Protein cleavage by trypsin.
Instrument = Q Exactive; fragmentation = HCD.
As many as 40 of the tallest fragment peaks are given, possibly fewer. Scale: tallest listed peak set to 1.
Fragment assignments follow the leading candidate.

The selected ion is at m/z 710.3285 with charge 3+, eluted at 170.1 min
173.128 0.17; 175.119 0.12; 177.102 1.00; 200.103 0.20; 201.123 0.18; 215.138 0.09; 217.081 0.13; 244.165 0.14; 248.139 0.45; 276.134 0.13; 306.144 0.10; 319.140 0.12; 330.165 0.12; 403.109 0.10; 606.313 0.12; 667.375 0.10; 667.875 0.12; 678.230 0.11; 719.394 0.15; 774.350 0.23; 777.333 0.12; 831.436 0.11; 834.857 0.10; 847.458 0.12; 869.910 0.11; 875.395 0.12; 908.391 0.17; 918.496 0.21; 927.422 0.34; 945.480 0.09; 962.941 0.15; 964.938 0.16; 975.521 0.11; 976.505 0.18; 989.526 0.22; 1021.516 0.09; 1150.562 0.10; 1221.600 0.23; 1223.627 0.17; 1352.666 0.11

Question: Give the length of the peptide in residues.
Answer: Its length is 19 residues.

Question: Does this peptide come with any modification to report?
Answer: Yes. To report: carbamidomethylation on the N-terminus.

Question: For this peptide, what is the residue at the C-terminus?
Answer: K = lysine.

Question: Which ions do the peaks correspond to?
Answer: [(606.313, "y5"), (719.394, "y6"), (847.458, "y7"), (918.496, "y8"), (989.526, "y9"), (1223.627, "y11"), (1352.666, "y12"), (869.910, "y16 2+"), (927.422, "y17 2+"), (962.941, "y18 2+"), (276.134, "b2"), (678.230, "b6"), (177.102, "a1"), (248.139, "a2"), (200.103, "internal-AQ"), (217.081, "internal-ES"), (306.144, "internal-SFA"), (403.109, "internal-DGDD")]

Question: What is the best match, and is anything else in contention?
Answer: (+57.02)-FADGDDVESFAAQIDDKTK (confidence 0.85)

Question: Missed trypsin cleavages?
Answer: The count is 1, after K17.